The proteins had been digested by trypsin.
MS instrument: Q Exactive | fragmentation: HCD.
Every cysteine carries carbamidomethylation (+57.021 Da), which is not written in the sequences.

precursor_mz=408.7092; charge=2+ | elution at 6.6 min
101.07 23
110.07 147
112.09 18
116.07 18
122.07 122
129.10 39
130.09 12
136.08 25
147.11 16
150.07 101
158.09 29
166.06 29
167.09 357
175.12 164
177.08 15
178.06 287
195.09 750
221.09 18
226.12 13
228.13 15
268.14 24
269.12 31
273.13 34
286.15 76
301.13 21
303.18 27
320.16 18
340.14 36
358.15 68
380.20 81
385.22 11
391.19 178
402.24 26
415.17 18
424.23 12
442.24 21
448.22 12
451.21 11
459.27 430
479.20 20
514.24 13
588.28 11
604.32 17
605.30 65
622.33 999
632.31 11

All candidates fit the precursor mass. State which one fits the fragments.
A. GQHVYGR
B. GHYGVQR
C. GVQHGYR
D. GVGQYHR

The peptide is GHYGVQR (B).

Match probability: 0.99
Annotation:
ion	m/z
immonium Q	101.07
immonium H	110.07
immonium R-NH3	112.09
immonium Y	136.08
y1-NH3	158.09
a2	167.09
y1	175.12
b2-H2O	177.08
b2	195.09
int(YG)	221.09
int(VQ)	228.13
int(HY-CO)	273.13
y2-NH3	286.15
int(HY)	301.13
y2	303.18
int(YGV)	320.16
b3-H2O	340.14
b3	358.15
y6^2	380.20
y3-NH3	385.22
y3	402.24
b4	415.17
y4-NH3	442.24
int(YGVQ)	448.22
y4	459.27
b5	514.24
y5-NH3	605.30
y5	622.33